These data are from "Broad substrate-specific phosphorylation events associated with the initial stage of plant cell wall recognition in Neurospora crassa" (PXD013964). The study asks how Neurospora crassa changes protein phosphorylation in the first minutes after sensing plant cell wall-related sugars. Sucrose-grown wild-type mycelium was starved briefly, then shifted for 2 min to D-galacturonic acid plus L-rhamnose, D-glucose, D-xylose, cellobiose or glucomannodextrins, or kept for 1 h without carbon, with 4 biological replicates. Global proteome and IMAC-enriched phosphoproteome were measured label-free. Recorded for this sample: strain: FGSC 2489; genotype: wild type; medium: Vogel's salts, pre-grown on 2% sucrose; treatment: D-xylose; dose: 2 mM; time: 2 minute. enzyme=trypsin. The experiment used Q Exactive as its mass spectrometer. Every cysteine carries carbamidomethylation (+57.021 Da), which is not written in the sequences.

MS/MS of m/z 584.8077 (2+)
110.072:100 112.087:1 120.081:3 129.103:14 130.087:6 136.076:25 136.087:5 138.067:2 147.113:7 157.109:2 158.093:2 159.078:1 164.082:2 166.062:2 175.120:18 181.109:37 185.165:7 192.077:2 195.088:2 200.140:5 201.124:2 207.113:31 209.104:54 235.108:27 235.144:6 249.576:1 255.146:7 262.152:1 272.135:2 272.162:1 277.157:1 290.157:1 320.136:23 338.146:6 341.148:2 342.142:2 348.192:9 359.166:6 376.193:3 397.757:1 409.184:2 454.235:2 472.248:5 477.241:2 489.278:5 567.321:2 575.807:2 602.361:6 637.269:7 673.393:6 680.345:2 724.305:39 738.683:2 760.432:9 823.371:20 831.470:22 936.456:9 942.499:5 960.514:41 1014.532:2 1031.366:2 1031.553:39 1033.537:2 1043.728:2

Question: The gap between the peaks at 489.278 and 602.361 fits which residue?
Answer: A difference of 113.083 is observed; it matches leucine or isoleucine (L/I), residue mass 113.084.

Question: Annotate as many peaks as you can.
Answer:
m/z 175.120: y1
m/z 376.193: y3
m/z 489.278: y4
m/z 602.361: y5
m/z 673.393: y6
m/z 760.432: y7
m/z 831.470: y8
m/z 960.514: y9
m/z 1031.553: y10
m/z 209.104: b2
m/z 338.146: b3
m/z 409.184: b4
m/z 680.345: b7
m/z 157.109: y1-H2O
m/z 158.093: y1-NH3
m/z 272.135: y2-NH3
m/z 359.166: y3-NH3
m/z 472.248: y4-NH3
m/z 942.499: y9-H2O
m/z 1014.532: y10-NH3
m/z 320.136: b3-H2O
m/z 181.109: a2
m/z 575.807: prec-H2O^2
m/z 159.078: int. AS
m/z 201.124: int. LS
m/z 272.162: int. SAL
m/z 110.072: imm(H)
m/z 112.087: imm(R-NH3)

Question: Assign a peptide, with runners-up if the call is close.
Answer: HAEASALLSNR (high)

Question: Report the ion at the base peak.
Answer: The signal at m/z 110.072 corresponds to imm(H), namely the immonium ion of histidine.

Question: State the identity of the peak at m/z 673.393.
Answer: Peak m/z 673.393 -> y6: the last 6 residues (ALLSNR), charge 1+.

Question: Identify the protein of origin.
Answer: Fe-S cluster assembly protein dre2 (dre2, Q871G3), residues 90 to 100.

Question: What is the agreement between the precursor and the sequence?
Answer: The theoretical value, m/z 584.8071, yields a relative error of +1.0 ppm.